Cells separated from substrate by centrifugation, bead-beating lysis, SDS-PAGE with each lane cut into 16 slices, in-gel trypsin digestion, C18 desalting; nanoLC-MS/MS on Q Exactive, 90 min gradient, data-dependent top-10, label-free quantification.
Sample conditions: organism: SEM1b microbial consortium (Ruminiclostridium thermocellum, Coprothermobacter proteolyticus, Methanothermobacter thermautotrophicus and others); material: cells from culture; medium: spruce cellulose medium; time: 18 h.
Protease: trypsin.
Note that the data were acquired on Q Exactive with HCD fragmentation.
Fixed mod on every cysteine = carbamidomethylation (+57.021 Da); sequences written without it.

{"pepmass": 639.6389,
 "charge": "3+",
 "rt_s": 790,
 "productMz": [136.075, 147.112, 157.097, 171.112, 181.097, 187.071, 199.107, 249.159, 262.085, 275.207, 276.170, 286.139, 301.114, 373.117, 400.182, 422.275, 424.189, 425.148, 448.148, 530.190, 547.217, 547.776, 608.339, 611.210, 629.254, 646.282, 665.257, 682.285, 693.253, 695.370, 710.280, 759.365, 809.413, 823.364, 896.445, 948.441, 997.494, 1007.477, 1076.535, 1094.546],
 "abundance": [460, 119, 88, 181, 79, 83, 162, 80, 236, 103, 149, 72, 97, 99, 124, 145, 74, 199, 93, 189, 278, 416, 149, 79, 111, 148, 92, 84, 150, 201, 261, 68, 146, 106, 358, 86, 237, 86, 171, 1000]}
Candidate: VGENM(+15.99)YIPTSNSGEFKK
How sure: 0.99
PTMs: oxidation on M5
Calculated monoisotopic mass: 1915.8986 Da
Precursor error: -1.9 ppm
Cleavages seen: 14 of 16
Measured neutral mass: 1915.895 Da
Residues the ladder does not order: V1-G2, G13-E14
Fragment assignments: 147.112 y1, 275.207 y2, 422.275 y3, 608.339 y5, 695.370 y6, 809.413 y7, 896.445 y8, 997.494 y9, 1094.546 y10, 547.776 y10++, 759.365 y13++, 157.097 b2, 286.139 b3, 400.182 b4, 547.217 b5, 710.280 b6, 823.364 b7, 1076.535 y10-H2O, 530.190 b5-NH3, 646.282 b6-CH4SO, 693.253 b6-NH3, 682.285 a6, 171.112 PT-CO internal, 181.097 PT-H2O internal, 187.071 GE internal, 199.107 PT internal, 262.085 NM(+15.99) internal, 276.170 FK internal, 301.114 GEN internal, 424.189 M(+15.99)YI internal, 425.148 NM(+15.99)Y internal, 448.148 GENM(+15.99) internal, 136.075 imm(Y)